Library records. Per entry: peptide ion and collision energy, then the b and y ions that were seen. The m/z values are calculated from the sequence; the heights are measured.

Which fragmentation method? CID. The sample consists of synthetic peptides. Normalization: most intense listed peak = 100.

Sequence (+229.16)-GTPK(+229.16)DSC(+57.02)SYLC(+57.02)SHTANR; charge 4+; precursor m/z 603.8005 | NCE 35
pico m/z 175.1190, int. 2 (y1)
pico m/z 289.1619, int. 2 (y2)
pico m/z 299.6564, int. 5 (y5++)
pico m/z 320.1556, int. 2 (y8+++)
pico m/z 343.1725, int. 7 (y6++)
pico m/z 360.1990, int. 11 (y3)
pico m/z 388.2393, int. 5 (b2)
pico m/z 421.7787, int. 9 (b4++)
pico m/z 423.1878, int. 10 (y7++)
pico m/z 456.8643, int. 2 (y11+++)
pico m/z 461.2467, int. 28 (y4)
pico m/z 479.7298, int. 47 (y8++)
pico m/z 485.2921, int. 1 (b3)
pico m/z 485.8750, int. 2 (y12+++)
pico m/z 522.8081, int. 17 (b6++)
pico m/z 524.2173, int. 4 (y13+++)
pico m/z 561.2615, int. 6 (y9++)
pico m/z 598.3056, int. 8 (y5)
pico m/z 643.3032, int. 6 (y14+++)
pico m/z 646.3395, int. 45 (b8++)
pico m/z 651.3184, int. 10 (b13+++)
pico m/z 675.6542, int. 6 (y15+++)
pico m/z 685.3376, int. 46 (y6)
pico m/z 708.6800, int. 4 (b15+++)
pico m/z 709.3367, int. 2 (y16+++)
pico m/z 728.3088, int. 100 (y12++)
pico m/z 746.6943, int. 18 (b16+++)
pico m/z 784.4131, int. 51 (b10++)
pico m/z 785.8223, int. 16 (y13++)
pico m/z 845.3683, int. 37 (y7)
pico m/z 864.4285, int. 18 (b11++)
pico m/z 907.9445, int. 11 (b12++)
pico m/z 957.5770, int. 2 (b5)
pico m/z 958.4523, int. 10 (y8)

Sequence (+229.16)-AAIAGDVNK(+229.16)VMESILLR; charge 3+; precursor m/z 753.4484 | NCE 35
pico m/z 288.2030, int. 3 (y2)
pico m/z 301.2073, int. 14 (b1)
pico m/z 372.2444, int. 14 (b2)
pico m/z 401.2871, int. 2 (y3)
pico m/z 480.7810, int. 8 (y8++)
pico m/z 485.3285, int. 17 (b3)
pico m/z 514.3712, int. 8 (y4)
pico m/z 556.3656, int. 8 (b4)
pico m/z 601.4032, int. 25 (y5)
pico m/z 613.3871, int. 6 (b5)
pico m/z 649.8953, int. 27 (b9++)
pico m/z 659.4099, int. 14 (y9++)
pico m/z 699.4294, int. 24 (b10++)
pico m/z 716.4314, int. 16 (y10++)
pico m/z 728.4140, int. 70 (b6)
pico m/z 730.4457, int. 21 (y6)
pico m/z 764.9497, int. 11 (b11++)
pico m/z 765.9656, int. 100 (y11++)
pico m/z 823.4791, int. 6 (y12++)
pico m/z 827.4824, int. 5 (b7)
pico m/z 829.4710, int. 38 (b12++)
pico m/z 851.9898, int. 13 (y13++)
pico m/z 861.4863, int. 13 (y7)
pico m/z 872.9870, int. 27 (b13++)
pico m/z 887.5084, int. 38 (y14++)
pico m/z 929.5291, int. 21 (b14++)
pico m/z 941.5254, int. 6 (b8)
pico m/z 944.0504, int. 13 (y15++)
pico m/z 960.5547, int. 11 (y8)
pico m/z 979.5689, int. 38 (y16++)
pico m/z 986.0711, int. 46 (b15++)
pico m/z 1042.6132, int. 30 (b16++)

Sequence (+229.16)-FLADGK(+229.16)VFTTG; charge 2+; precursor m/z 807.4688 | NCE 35
pico m/z 377.2386, int. 19 (b1)
pico m/z 490.3227, int. 19 (b2)
pico m/z 545.8367, int. 25 (b6++)
pico m/z 561.3598, int. 12 (b3)
pico m/z 562.8111, int. 2 (y9++)
pico m/z 595.3709, int. 37 (b7++)
pico m/z 668.9051, int. 55 (b8++)
pico m/z 676.3867, int. 100 (b4)
pico m/z 719.4290, int. 44 (b9++)
pico m/z 733.4082, int. 3 (b5)
pico m/z 769.9528, int. 24 (b10++)
pico m/z 881.5294, int. 2 (y6)
pico m/z 938.5508, int. 86 (y7)
pico m/z 1053.5778, int. 13 (y8)
pico m/z 1090.6661, int. 3 (b6)
pico m/z 1124.6149, int. 20 (y9)
pico m/z 1189.7345, int. 2 (b7)
pico m/z 1237.6990, int. 16 (y10)

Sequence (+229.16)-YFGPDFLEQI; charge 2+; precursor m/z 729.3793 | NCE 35
pico m/z 260.1605, int. 23 (y2)
pico m/z 389.2031, int. 18 (y3)
pico m/z 393.2336, int. 27 (b1)
pico m/z 502.2871, int. 27 (y4)
pico m/z 540.3019, int. 18 (b2)
pico m/z 597.3234, int. 14 (b3)
pico m/z 649.3555, int. 14 (y5)
pico m/z 694.3762, int. 27 (b4)
pico m/z 809.4031, int. 18 (b5)
pico m/z 861.4352, int. 5 (y7)
pico m/z 918.4567, int. 14 (y8)
pico m/z 956.4716, int. 64 (b6)
pico m/z 1065.5251, int. 14 (y9)
pico m/z 1069.5555, int. 100 (b7)
pico m/z 1198.5981, int. 73 (b8)
pico m/z 1326.6567, int. 5 (b9)

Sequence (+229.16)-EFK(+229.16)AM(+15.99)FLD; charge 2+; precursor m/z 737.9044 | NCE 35
pico m/z 359.2128, int. 14 (b1)
pico m/z 467.7917, int. 18 (b4++)
pico m/z 506.2812, int. 6 (b2)
pico m/z 541.2327, int. 28 (y4)
pico m/z 612.2698, int. 1 (y5)
pico m/z 614.8436, int. 69 (b6++)
pico m/z 671.3857, int. 100 (b7++)
pico m/z 863.5391, int. 6 (b3)
pico m/z 934.5762, int. 6 (b4)
pico m/z 969.5276, int. 4 (y6)
pico m/z 1081.6116, int. 2 (b5)
pico m/z 1116.5961, int. 8 (y7)
pico m/z 1228.6801, int. 1 (b6)

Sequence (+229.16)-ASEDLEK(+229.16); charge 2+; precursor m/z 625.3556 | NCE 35
pico m/z 301.2073, int. 12 (b1)
pico m/z 367.2183, int. 2 (y4++)
pico m/z 376.2757, int. 54 (y1)
pico m/z 388.2393, int. 10 (b2)
pico m/z 431.7396, int. 2 (y5++)
pico m/z 475.2556, int. 3 (y6++)
pico m/z 505.3183, int. 15 (y2)
pico m/z 517.2819, int. 28 (b3)
pico m/z 618.4024, int. 100 (y3)
pico m/z 632.3089, int. 57 (b4)
pico m/z 733.4293, int. 34 (y4)
pico m/z 745.3929, int. 13 (b5)
pico m/z 862.4719, int. 11 (y5)
pico m/z 874.4355, int. 38 (b6)
pico m/z 949.5040, int. 35 (y6)

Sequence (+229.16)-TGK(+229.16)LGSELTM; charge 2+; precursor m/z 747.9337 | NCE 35
pico m/z 331.2179, int. 2 (b1)
pico m/z 458.3050, int. 6 (b5++)
pico m/z 493.2327, int. 1 (y4)
pico m/z 501.8210, int. 10 (b6++)
pico m/z 566.3423, int. 100 (b7++)
pico m/z 622.8843, int. 66 (b8++)
pico m/z 637.2861, int. 2 (y6)
pico m/z 673.4082, int. 60 (b9++)
pico m/z 858.5813, int. 3 (b4)
pico m/z 915.6028, int. 2 (b5)
pico m/z 1002.6348, int. 2 (b6)
pico m/z 1107.6281, int. 1 (y8)
pico m/z 1131.6774, int. 4 (b7)
pico m/z 1164.6495, int. 8 (y9)
pico m/z 1244.7615, int. 3 (b8)

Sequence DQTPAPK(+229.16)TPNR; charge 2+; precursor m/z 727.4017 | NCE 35
pico m/z 244.0928, int. 4 (b2)
pico m/z 386.2146, int. 4 (y3)
pico m/z 471.2901, int. 18 (y6++)
pico m/z 487.2623, int. 4 (y4)
pico m/z 506.8087, int. 2 (y7++)
pico m/z 534.7980, int. 3 (b8++)
pico m/z 555.3351, int. 62 (y8++)
pico m/z 605.8589, int. 19 (y9++)
pico m/z 610.2831, int. 3 (b6)
pico m/z 640.3458, int. 5 (b10++)
pico m/z 669.8882, int. 100 (y10++)
pico m/z 941.5730, int. 16 (y6)
pico m/z 967.5410, int. 3 (b7)
pico m/z 1012.6101, int. 5 (y7)
pico m/z 1068.5887, int. 3 (b8)
pico m/z 1109.6628, int. 24 (y8)
pico m/z 1210.7106, int. 2 (y9)
pico m/z 1279.6843, int. 3 (b10)

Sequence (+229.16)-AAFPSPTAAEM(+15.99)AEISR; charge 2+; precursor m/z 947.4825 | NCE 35
pico m/z 301.2073, int. 25 (b1)
pico m/z 372.2444, int. 50 (b2)
pico m/z 519.3129, int. 100 (b3)
pico m/z 703.3976, int. 12 (b5)
pico m/z 1172.6149, int. 25 (b10)
pico m/z 1191.5674, int. 12 (y11)
pico m/z 1375.6522, int. 75 (y13)

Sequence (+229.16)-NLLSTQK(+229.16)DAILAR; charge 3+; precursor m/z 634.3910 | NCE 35
pico m/z 246.1561, int. 2 (y2)
pico m/z 344.2131, int. 10 (b1)
pico m/z 359.2401, int. 3 (y3)
pico m/z 457.2972, int. 7 (b2)
pico m/z 472.3242, int. 3 (y4)
pico m/z 508.3267, int. 6 (y7++)
pico m/z 543.3613, int. 53 (y5)
pico m/z 570.3813, int. 14 (b3)
pico m/z 572.3560, int. 11 (y8++)
pico m/z 622.8798, int. 12 (y9++)
pico m/z 657.4133, int. 6 (b4)
pico m/z 658.3882, int. 8 (y6)
pico m/z 666.3959, int. 8 (y10++)
pico m/z 679.9058, int. 100 (b8++)
pico m/z 715.4244, int. 22 (b9++)
pico m/z 722.9379, int. 21 (y11++)
pico m/z 758.4610, int. 5 (b5)
pico m/z 771.9664, int. 24 (b10++)
pico m/z 779.4799, int. 28 (y12++)
pico m/z 828.5084, int. 41 (b11++)
pico m/z 864.0270, int. 26 (b12++)
pico m/z 886.5195, int. 4 (b6)

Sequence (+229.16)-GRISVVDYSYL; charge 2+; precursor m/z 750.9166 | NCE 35
pico m/z 295.1652, int. 3 (y2)
pico m/z 371.7423, int. 1 (b5++)
pico m/z 421.2765, int. 5 (b6++)
pico m/z 443.2928, int. 4 (b2)
pico m/z 478.7899, int. 100 (b7++)
pico m/z 545.2606, int. 1 (y4)
pico m/z 560.3217, int. 10 (b8++)
pico m/z 603.8376, int. 28 (b9++)
pico m/z 685.3693, int. 28 (b10++)
pico m/z 841.5457, int. 4 (b6)
pico m/z 956.5726, int. 9 (b7)
pico m/z 1119.6360, int. 4 (b8)
pico m/z 1206.6680, int. 5 (b9)